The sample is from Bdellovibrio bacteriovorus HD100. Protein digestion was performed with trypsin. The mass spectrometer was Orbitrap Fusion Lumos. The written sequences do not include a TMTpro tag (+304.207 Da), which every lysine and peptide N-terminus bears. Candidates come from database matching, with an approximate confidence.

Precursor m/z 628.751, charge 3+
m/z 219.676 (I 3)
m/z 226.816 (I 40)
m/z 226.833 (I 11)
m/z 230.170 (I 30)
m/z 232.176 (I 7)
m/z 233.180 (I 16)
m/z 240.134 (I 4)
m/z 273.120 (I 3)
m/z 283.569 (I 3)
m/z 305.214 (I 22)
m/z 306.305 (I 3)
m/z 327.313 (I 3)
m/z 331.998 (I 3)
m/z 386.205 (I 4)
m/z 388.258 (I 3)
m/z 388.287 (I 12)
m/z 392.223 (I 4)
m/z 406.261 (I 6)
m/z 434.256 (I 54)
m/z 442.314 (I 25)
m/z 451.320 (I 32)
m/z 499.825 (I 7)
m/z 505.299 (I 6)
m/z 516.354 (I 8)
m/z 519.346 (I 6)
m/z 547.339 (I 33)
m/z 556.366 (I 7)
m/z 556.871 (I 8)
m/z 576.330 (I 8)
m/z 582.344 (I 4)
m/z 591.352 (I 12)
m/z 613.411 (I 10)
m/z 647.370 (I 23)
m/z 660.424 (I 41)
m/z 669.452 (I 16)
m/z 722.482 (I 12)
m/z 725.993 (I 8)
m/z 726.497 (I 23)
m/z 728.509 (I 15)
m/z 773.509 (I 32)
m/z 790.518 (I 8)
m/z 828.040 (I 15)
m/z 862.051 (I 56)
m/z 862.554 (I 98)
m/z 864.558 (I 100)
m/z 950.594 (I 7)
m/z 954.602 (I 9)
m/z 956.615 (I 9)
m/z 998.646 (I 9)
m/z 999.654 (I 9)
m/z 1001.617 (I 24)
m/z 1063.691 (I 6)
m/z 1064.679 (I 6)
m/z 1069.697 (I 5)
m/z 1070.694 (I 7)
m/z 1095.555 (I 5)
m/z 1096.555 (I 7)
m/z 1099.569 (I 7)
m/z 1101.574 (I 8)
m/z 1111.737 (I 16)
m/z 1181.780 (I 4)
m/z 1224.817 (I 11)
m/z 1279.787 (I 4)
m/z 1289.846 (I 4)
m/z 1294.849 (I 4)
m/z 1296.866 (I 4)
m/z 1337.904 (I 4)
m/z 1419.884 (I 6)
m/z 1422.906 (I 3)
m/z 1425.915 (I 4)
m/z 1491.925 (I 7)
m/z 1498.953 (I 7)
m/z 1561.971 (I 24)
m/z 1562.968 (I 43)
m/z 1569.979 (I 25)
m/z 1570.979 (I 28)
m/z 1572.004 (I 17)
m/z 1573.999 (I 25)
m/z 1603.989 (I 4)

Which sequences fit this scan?
  EIIILDKK [0.99]

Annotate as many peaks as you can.
tag ion 305.214, a1 406.261, b1 434.256, y2^2 442.314, y1 451.320, y3^2 499.825, a2 519.346, b2 547.339, y4^2 556.366, y4^2 isotope 556.871, b3 660.424, y6^2 669.452, y7^2 725.993, b4 773.509, y3 998.646, y3 isotope 999.654, b6 1001.617, y4 1111.737, y5 1224.817, y6 1337.904

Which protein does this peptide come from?
Crp/Fnr family transcriptional regulator (Bd1300, Q6MNF7), residues 185 to 192.

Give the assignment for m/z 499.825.
It is y3^2 at m/z 499.825: the last 3 residues (DKK), charge 2+.

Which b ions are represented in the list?
b1, b2, b3, b4 and b6.